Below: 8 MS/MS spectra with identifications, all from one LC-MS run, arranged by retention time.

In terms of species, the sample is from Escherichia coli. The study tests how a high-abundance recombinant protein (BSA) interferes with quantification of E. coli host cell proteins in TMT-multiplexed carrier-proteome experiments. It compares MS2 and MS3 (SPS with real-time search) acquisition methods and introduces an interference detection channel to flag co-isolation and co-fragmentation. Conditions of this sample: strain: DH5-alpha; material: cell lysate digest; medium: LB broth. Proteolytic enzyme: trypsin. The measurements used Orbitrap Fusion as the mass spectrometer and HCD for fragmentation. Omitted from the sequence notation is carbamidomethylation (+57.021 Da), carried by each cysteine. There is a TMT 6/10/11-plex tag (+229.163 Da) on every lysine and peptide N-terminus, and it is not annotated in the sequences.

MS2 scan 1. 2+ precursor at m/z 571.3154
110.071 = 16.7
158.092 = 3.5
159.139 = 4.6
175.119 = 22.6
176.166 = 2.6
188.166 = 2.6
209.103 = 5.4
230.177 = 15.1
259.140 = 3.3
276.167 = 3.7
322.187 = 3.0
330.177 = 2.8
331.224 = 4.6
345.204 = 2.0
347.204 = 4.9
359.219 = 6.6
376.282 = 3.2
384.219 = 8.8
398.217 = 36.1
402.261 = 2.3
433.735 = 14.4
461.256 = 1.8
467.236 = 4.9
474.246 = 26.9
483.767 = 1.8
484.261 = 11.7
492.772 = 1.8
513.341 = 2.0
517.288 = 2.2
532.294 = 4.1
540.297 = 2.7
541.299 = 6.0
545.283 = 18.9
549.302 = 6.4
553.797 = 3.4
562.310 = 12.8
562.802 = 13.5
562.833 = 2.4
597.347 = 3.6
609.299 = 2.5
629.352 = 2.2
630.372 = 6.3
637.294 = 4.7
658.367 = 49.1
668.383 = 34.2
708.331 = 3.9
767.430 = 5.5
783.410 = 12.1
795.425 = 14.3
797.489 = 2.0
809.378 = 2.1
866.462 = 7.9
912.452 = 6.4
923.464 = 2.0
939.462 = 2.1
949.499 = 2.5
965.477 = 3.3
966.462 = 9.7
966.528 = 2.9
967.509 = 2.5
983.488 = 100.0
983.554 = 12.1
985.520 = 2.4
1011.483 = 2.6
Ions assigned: 175.119 is y1 +R, 276.167 is y2 +T, 347.204 is y3 +A, 484.261 is y4 +H, 597.347 is y5 +L, 668.383 is y6 +A, 783.410 is y7 +D, 359.219 is b1 +E, 474.246 is b2 +D, 545.283 is b3 +A, 658.367 is b4 +L, 795.425 is b5 +H, 398.217 is b5^2, 866.462 is b6 +A, 433.735 is b6^2, 967.509 is b7 +T, 158.092 is y1-NH3, 259.140 is y2-NH3, 330.177 is y3-NH3, 467.236 is y4-NH3, 949.499 is b7-H2O, 331.224 is a1, 517.288 is a3, 630.372 is a4, 767.430 is a5, 562.310 is parent-H2O^2, 562.802 is parent-NH3^2, 209.103 is internal HA, 322.187 is internal ALH, 110.071 is immonium H
Proposed sequence: EDALHATR
Chance of being right: 99%

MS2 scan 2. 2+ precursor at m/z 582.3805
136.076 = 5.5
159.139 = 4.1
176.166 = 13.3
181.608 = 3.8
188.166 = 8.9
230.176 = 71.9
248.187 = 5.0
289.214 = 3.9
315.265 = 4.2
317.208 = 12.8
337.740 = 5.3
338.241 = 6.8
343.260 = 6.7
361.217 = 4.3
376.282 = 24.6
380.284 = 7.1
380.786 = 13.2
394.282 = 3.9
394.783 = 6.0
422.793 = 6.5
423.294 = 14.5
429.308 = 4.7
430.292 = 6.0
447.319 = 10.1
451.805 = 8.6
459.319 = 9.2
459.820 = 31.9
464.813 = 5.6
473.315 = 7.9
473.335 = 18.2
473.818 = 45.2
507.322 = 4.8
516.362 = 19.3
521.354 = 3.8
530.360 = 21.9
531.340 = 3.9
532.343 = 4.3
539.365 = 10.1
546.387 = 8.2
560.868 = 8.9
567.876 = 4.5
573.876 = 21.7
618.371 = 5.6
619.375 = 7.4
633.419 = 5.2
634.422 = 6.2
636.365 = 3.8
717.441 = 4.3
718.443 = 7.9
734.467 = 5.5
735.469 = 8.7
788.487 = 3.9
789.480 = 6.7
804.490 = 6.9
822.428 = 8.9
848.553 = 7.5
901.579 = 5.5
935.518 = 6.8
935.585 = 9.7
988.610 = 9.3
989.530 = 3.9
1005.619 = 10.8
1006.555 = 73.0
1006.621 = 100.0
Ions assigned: 376.282 is y1 +K, 447.319 is y2 +A, 546.387 is y3 +V, 633.419 is y4 +S, 734.467 is y5 +T, 317.208 is b1 +S, 430.292 is b2 +L, 531.340 is b3 +T, 618.371 is b4 +S, 717.441 is b5 +V, 788.487 is b6 +A, 429.308 is y2-H2O, 289.214 is a1, 573.876 is parent-NH3^2
Proposed sequence: SLTSVAK
Chance of being right: 90%

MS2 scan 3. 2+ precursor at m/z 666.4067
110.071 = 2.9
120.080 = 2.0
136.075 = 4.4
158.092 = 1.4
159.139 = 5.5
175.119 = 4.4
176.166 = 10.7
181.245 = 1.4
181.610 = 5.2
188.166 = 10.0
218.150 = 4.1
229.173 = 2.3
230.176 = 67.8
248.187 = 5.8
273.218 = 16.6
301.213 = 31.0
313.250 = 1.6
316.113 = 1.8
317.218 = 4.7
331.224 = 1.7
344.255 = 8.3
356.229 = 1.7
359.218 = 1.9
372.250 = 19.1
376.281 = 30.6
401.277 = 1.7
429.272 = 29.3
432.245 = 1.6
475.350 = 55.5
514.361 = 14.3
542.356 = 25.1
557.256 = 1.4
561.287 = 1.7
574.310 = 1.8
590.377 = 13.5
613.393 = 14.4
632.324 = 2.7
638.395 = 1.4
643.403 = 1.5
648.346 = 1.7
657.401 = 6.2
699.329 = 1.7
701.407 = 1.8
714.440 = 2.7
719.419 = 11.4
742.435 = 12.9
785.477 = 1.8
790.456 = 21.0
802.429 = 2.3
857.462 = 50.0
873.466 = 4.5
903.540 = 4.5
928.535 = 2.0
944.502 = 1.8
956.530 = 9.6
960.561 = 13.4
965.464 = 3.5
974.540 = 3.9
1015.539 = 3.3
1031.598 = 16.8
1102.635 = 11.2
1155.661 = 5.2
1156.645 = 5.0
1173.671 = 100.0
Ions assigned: 376.281 is y1 +K, 475.350 is y2 +V, 590.377 is y3 +D, 719.419 is y4 +E, 790.456 is y5 +A, 903.540 is y6 +I, 960.561 is y7 +G, 1031.598 is y8 +A, 301.213 is b1 +A, 372.250 is b2 +A, 429.272 is b3 +G, 542.356 is b4 +I, 613.393 is b5 +A, 742.435 is b6 +E, 857.462 is b7 +D, 956.530 is b8 +V, 701.407 is y4-H2O, 273.218 is a1, 344.255 is a2, 401.277 is a3, 514.361 is a4, 714.440 is a6, 928.535 is a8, 657.401 is parent-H2O^2
Proposed sequence: AAGIAEDVK
Chance of being right: 99%

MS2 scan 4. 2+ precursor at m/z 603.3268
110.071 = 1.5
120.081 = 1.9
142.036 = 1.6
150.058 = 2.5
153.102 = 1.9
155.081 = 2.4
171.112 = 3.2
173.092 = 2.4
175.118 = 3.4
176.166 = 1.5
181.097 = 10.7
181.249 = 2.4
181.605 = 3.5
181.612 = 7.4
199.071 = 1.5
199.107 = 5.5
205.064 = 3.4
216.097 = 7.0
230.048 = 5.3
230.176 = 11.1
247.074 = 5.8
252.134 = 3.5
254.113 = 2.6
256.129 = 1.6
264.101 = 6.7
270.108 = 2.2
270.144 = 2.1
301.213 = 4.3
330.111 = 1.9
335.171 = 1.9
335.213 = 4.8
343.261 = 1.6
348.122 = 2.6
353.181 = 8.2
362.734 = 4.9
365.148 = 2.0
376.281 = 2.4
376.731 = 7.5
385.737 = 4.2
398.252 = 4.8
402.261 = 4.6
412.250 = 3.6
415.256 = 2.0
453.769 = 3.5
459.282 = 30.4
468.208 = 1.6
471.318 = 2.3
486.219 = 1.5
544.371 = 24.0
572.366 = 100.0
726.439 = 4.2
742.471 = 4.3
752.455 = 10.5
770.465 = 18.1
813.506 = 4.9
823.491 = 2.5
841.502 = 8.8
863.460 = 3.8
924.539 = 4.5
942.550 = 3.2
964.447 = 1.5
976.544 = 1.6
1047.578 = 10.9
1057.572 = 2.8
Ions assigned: 150.058 is y1 +M, 264.101 is y2 +N, 365.148 is y3 +T, 301.213 is b1 +A, 402.261 is b2 +T, 459.282 is b3 +G, 572.366 is b4 +L, 770.465 is b6 +PT, 841.502 is b7 +A, 942.550 is b8 +T, 247.074 is y2-NH3, 348.122 is y3-NH3, 752.455 is b6-H2O, 823.491 is b7-H2O, 924.539 is b8-H2O, 544.371 is a4, 742.471 is a6, 813.506 is a7, 155.081 is internal TA-H2O, 171.112 is internal GL, 173.092 is internal TA, 181.097 is internal PT-H2O, 199.107 is internal PT, 216.097 is internal TN, 252.134 is internal PTA-H2O, 270.144 is internal PTA
Proposed sequence: ATGLPTATNM
Chance of being right: 99%

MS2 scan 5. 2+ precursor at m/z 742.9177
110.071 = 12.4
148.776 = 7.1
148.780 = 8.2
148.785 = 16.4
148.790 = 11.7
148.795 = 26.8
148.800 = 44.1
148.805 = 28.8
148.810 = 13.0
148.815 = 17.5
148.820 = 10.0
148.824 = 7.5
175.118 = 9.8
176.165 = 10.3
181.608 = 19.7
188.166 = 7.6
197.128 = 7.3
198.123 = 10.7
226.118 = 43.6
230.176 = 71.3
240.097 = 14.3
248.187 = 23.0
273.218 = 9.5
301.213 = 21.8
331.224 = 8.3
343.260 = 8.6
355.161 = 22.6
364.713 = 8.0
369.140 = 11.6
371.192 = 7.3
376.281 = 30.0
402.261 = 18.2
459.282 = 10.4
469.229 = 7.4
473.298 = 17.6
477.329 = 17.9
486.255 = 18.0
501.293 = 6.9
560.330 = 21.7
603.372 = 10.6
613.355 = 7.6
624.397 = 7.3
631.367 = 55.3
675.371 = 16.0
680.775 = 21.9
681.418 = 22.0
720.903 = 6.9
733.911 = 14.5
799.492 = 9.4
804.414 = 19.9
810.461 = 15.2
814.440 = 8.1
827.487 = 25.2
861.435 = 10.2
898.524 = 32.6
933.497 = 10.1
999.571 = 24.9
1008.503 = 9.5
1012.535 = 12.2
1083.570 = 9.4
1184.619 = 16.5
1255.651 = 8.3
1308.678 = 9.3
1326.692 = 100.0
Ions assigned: 486.255 is y4, 331.224 is b1 +T, 459.282 is b2 +Q, 560.330 is b3 +T, 631.367 is b4 +A, 827.487 is b6 +PV, 898.524 is b7 +A, 999.571 is b8 +T, 371.192 is y3-H2O, 469.229 is y4-NH3, 613.355 is b4-H2O, 810.461 is b6-NH3, 603.372 is a4, 799.492 is a6, 733.911 is parent-H2O^2, 355.161 is internal PQE
Proposed sequence: TQTAPVATPQEL
Chance of being right: 99%

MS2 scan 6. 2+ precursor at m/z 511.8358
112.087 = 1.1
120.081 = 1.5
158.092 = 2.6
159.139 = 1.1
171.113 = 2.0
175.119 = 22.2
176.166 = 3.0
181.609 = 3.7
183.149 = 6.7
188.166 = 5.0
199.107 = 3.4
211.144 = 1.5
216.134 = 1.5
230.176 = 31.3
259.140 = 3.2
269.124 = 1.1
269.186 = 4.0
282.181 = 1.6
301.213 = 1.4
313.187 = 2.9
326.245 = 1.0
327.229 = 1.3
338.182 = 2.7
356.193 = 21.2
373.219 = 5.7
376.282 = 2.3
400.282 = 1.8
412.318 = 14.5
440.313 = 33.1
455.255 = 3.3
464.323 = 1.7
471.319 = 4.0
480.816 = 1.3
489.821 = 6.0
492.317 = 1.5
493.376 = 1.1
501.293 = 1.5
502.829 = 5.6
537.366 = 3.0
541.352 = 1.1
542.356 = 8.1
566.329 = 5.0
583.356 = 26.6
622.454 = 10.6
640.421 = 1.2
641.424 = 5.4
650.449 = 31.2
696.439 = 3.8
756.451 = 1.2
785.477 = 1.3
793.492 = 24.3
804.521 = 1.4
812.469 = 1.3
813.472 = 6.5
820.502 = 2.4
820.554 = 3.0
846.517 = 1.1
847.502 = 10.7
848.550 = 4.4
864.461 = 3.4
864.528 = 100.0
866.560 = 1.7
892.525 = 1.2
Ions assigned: 175.119 is y1 +R, 373.219 is y3 +PT, 583.356 is y5 +PL, 696.439 is y6 +I, 327.229 is b1 +P, 440.313 is b2 +I, 537.366 is b3 +P, 650.449 is b4 +L, 848.550 is b6 +PT, 158.092 is y1-NH3, 259.140 is y2-NH3, 356.193 is y3-NH3, 566.329 is y5-NH3, 412.318 is a2, 622.454 is a4, 820.554 is a6, 502.829 is parent-H2O^2, 112.087 is immonium R-NH3
Proposed sequence: PIPLPTR
Chance of being right: 90%

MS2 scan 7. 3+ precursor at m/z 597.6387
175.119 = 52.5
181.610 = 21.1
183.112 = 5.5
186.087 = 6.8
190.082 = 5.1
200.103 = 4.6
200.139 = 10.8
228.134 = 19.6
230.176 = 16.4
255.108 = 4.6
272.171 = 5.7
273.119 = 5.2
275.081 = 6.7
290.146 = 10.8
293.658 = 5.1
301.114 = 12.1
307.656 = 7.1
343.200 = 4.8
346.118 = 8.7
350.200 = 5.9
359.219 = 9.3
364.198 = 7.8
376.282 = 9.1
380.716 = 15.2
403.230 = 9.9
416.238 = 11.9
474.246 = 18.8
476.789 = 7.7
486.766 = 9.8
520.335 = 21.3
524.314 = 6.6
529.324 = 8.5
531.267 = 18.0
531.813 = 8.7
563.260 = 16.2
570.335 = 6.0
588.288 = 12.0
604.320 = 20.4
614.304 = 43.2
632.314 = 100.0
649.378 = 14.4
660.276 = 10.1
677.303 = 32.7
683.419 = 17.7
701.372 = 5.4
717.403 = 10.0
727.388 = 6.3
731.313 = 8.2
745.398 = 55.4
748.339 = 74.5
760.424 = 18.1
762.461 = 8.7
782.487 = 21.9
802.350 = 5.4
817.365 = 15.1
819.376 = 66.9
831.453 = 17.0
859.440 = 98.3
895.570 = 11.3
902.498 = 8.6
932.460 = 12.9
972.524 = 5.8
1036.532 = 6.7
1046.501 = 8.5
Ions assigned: 175.119 is y1 +R, 290.146 is y2 +D, 403.230 is y3 +L, 563.260 is y4 +C, 677.303 is y5 +N, 748.339 is y6 +A, 819.376 is y7 +A, 932.460 is y8 +L, 1046.501 is y9 +N, 474.246 is b2 +ED, 531.267 is b3 +G, 632.314 is b4 +T, 745.398 is b5 +L, 859.440 is b6 +N, 972.524 is b7 +L, 273.119 is y2-NH3, 660.276 is y5-NH3, 731.313 is y6-NH3, 802.350 is y7-NH3, 614.304 is b4-H2O, 727.388 is b5-H2O, 186.087 is internal AN, 200.139 is internal LN-CO, 228.134 is internal LN, 275.081 is internal NC, 346.118 is internal ANC
Proposed sequence: EDGTLNLAANCLDR
Chance of being right: 99%

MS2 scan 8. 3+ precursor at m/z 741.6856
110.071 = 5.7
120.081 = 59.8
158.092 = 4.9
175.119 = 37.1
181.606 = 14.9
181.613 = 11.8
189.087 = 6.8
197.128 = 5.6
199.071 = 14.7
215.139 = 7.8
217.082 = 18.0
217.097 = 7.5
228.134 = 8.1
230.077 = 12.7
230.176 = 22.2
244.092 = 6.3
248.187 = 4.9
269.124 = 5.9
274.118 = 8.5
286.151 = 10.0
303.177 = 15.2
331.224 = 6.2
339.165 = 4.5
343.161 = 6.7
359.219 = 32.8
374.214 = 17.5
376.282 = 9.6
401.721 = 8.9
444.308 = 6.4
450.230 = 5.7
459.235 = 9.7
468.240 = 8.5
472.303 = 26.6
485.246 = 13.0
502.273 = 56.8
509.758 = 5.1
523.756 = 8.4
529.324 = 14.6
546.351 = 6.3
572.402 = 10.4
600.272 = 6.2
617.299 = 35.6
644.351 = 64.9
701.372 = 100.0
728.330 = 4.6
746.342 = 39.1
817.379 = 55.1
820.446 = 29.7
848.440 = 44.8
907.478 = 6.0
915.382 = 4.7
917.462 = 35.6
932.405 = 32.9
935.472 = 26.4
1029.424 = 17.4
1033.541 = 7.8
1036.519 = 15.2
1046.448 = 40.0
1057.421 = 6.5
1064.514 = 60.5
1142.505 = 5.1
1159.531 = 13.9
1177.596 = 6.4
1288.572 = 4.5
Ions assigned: 175.119 is y1 +R, 303.177 is y2 +Q, 374.214 is y3 +A, 502.273 is y4 +Q, 617.299 is y5 +D, 746.342 is y6 +E, 817.379 is y7 +A, 932.405 is y8 +D, 1046.448 is y9 +N, 1159.531 is y10 +L, 1288.572 is y11 +E, 529.324 is b3 +EIG, 644.351 is b4 +N[Deamidated], 701.372 is b5 +G, 848.440 is b6 +F, 935.472 is b7 +S, 1064.514 is b8 +E, 1177.596 is b9 +L, 158.092 is y1-NH3, 286.151 is y2-NH3, 485.246 is y4-NH3, 600.272 is y5-NH3, 728.330 is y6-H2O, 915.382 is y8-NH3, 1029.424 is y9-NH3, 1142.505 is y10-NH3, 917.462 is b7-H2O, 907.478 is a7, 1036.519 is a8, 189.087 is internal SE-CO, 199.071 is internal SE-H2O, 217.082 is internal SE, 228.134 is internal LN, 230.077 is internal ND, 244.092 is internal DQ, 343.161 is internal LND, 120.081 is immonium F
Proposed sequence: EIGN[Deamidated]GFSELNDAEDQAQR
Chance of being right: 99%